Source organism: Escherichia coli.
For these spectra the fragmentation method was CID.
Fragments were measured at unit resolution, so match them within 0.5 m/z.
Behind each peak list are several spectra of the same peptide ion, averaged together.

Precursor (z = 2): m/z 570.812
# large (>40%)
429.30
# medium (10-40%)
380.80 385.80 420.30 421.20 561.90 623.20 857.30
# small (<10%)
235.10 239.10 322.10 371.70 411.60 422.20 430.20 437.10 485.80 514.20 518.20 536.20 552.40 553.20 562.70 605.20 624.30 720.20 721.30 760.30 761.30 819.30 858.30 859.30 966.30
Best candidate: LGLPHSDVFR
Confidence in the match: very strong
Lower-ranked matches: none
PTMs: none; Monoisotopic mass: 1139.6087 Da; Share of listed intensity explained: 87%; Bonds covered: 8 of 9; Taxon: Escherichia coli; Stretches of unproven order: F9-R10
Matched peaks: 322.10 [y2] | 371.70 [y6-H2O^2] | 380.80 [y6^2] | 420.30 [y7-H2O^2] | 421.20 [y3] | 422.20 [y3 iso1] | 429.30 [y7^2] | 485.80 [y8^2] | 514.20 [y9^2] | 536.20 [y4] | 561.90 [precursor-H2O^2] | 623.20 [y5] | 624.30 [y5 iso1] | 720.20 [b7] | 721.30 [b7 iso1] | 760.30 [y6] | 761.30 [y6 iso1] | 819.30 [b8] | 857.30 [y7] | 858.30 [y7 iso1]